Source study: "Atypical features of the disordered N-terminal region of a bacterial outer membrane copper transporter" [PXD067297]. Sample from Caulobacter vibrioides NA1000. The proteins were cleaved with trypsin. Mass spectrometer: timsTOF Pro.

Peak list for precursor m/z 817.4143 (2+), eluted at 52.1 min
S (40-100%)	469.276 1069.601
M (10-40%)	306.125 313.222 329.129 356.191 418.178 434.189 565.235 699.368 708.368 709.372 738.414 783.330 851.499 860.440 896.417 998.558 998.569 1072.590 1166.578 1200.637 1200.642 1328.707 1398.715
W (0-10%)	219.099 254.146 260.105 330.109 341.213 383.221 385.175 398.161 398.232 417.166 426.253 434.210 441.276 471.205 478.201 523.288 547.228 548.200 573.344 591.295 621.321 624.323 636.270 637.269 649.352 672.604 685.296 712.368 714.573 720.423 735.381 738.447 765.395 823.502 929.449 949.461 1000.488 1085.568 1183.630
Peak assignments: 219.099 is y2 +AE | 306.125 is y3 +S | 434.189 is y4 +Q | 565.235 is y5 +M | 636.270 is y6 +A | 783.330 is y7 +F | 896.417 is y8 +L | 341.213 is b4 | 469.276 is b5 +Q | 738.414 is b8 +PTA | 851.499 is b9 +L | 998.569 is b10 +F | 1069.601 is b11 +A | 1200.642 is b12 +M | 1328.707 is b13 +Q | 417.166 is y4-NH3 | 547.228 is y5-H2O | 548.200 is y5-NH3 | 949.461 is y9-H2O | 1183.630 is b12-NH3 | 1398.715 is b14-NH3 | 313.222 is a4 | 823.502 is a9 | 260.105 is int. MQ | 356.191 is int. AGVQ | 418.178 is int. AMQS
Suggested sequence: LAGVQPTALFAMQSAE - secure
PTMs: none; Chemical formula: C72H116N18O23S; Precursor mass error: -2.5 ppm; Bonds covered: 9 of 15; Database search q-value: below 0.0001; From protein: N-succinylarginine dihydrolase 1 (astB1, Q9AAL4); Observed mass: 1632.814 Da